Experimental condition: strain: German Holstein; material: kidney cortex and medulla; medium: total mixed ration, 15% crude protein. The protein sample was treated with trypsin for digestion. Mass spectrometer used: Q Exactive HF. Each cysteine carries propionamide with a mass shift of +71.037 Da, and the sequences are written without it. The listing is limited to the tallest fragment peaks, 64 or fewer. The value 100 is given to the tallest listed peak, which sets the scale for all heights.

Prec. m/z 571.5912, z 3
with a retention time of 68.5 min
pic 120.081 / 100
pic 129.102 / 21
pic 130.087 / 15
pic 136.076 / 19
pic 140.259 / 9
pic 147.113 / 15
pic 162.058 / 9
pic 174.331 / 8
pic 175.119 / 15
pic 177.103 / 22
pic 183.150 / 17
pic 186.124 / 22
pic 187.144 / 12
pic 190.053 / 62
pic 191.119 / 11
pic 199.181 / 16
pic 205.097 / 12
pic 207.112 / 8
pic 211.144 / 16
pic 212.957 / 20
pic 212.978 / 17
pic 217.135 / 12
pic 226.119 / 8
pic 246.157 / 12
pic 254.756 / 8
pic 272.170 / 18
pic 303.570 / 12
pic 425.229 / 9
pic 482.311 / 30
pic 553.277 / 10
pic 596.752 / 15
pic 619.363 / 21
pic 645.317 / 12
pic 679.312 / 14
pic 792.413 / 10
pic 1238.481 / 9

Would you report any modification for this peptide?
Yes, record acetylation on the N-terminus, oxidation on M1 and oxidation on M6.

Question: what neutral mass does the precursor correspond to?
A neutral mass of 1711.752 Da follows from (m/z − 1.00728) × 3.

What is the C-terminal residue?
R (arginine).

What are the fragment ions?
120.081 immonium F | 190.053 b1 | 482.311 y4 | 619.363 y5 | 272.170 y2 | 183.150 PI-CO internal | 211.144 PI internal | 175.119 y1 | 645.317 y10²⁺ | 162.058 a1

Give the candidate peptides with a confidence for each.
(ac)-M(ox)FSFNM(ox)FDHPIPR, probability 99%

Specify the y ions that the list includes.
y1, y2, y4, y5 and y10.

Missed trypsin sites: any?
Zero.